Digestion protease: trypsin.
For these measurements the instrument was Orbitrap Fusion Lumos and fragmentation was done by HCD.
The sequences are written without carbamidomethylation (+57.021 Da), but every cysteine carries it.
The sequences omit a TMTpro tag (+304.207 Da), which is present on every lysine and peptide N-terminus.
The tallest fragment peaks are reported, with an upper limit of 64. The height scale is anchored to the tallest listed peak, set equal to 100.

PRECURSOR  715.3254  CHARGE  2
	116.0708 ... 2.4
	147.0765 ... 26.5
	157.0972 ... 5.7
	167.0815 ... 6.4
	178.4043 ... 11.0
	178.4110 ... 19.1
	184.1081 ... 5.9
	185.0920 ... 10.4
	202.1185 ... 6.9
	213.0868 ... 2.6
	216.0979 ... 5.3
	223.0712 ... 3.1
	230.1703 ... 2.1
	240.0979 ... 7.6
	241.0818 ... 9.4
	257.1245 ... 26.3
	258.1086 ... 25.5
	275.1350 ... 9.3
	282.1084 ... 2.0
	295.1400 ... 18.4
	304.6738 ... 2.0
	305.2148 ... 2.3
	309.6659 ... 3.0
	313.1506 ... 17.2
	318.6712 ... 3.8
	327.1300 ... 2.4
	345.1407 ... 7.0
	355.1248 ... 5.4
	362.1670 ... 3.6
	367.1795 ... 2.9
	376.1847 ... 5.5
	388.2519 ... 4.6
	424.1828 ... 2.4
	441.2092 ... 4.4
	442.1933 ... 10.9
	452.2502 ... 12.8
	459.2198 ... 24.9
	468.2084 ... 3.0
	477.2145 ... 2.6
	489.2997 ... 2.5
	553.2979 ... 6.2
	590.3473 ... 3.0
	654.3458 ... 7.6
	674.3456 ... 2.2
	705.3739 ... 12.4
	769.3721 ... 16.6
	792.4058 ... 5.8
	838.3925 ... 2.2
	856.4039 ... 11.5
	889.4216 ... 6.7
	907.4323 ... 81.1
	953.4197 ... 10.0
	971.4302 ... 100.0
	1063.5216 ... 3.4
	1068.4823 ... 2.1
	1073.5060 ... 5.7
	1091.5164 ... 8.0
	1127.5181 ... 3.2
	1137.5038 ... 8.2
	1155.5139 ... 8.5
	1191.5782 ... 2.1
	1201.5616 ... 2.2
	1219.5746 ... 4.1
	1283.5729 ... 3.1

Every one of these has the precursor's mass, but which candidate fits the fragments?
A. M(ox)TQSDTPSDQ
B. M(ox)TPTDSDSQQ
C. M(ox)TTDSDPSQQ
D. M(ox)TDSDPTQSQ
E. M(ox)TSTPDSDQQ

C fits best. Matched b and y ions by option: 4 for A, 8 for B, 13 for C, 6 for D and 6 for E.

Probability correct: 99%
Assignments:
mz,ion
147.08,y(1)
275.14,y(2)
362.17,y(3)
459.22,y(4)
452.25,b(1)
553.30,b(2)
654.35,b(3)
769.37,b(4)
856.40,b(5)
971.43,b(6)
1068.48,b(7)
1155.51,b(8)
1283.57,b(9)
257.12,y(2)-H2O
258.11,y(2)-NH3
345.14,y(3)-NH3
441.21,y(4)-H2O
442.19,y(4)-NH3
489.30,b(2)-CH4SO
590.35,b(3)-CH4SO
705.37,b(4)-CH4SO
792.41,b(5)-CH4SO
838.39,b(5)-H2O
907.43,b(6)-CH4SO
953.42,b(6)-H2O
1091.52,b(8)-CH4SO
1137.50,b(8)-H2O
1219.57,b(9)-CH4SO
1127.52,a(8)
157.10,int. PS-CO
167.08,int. PS-H2O
185.09,int. PS
213.09,int. DP
216.10,int. SQ
295.14,int. PSQ-H2O
313.15,int. PSQ
305.21,cleaved tag